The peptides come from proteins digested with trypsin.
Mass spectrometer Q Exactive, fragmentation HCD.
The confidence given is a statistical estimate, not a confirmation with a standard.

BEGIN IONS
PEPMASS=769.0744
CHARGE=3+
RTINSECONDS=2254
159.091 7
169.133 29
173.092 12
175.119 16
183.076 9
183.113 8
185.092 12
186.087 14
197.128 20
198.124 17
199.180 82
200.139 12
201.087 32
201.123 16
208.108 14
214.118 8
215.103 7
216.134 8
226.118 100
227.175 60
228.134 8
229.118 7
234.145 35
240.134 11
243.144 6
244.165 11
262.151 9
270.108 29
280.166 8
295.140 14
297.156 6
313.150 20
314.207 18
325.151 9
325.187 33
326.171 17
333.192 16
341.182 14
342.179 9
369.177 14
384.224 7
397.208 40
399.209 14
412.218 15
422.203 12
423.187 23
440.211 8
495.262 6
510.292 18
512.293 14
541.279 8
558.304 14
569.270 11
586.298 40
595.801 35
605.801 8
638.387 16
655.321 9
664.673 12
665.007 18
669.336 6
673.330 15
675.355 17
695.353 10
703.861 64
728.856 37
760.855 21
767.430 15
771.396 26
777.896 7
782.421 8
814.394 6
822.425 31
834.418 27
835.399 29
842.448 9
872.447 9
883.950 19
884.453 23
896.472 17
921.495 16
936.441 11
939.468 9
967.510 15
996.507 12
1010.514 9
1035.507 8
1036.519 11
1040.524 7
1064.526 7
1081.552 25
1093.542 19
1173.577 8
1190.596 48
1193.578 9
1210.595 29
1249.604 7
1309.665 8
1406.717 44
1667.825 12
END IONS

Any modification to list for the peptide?
No, nothing to report.

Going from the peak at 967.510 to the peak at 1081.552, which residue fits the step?
gap=114.042; residue=asparagine (N); residue mass=114.043

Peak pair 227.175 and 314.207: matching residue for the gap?
A gap of 87.032 fits serine (S), residue mass 87.032.

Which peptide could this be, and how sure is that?
#1 LLSPQVGGFPVENAEEKIYSK - confident

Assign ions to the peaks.
234.145 y2; 397.208 y3; 510.292 y4; 767.430 y6; 896.472 y7; 967.510 y8; 1081.552 y9; 541.279 y9^2; 1210.595 y10; 605.801 y10^2; 1309.665 y11; 1406.717 y12; 703.861 y12^2; 834.418 y15^2; 883.950 y16^2; 996.507 y18^2; 664.673 y18^3; 227.175 b2; 314.207 b3; 638.387 b6; 1667.825 b16; 216.134 y2-H2O; 1064.526 y9-NH3; 1193.578 y10-NH3; 695.353 y12-NH3^2; 939.468 y17-NH3^2; 199.180 a2; 214.118 internal VGG; 295.140 internal SPQ-H2O; 313.150 internal SPQ; 325.187 internal PQV; 326.171 internal PVE; 342.179 internal QVGG; 412.218 internal SPQV; 440.211 internal PVEN; 586.298 internal PQVGGF; 665.007 y18^3 13C; 884.453 y16^2 13C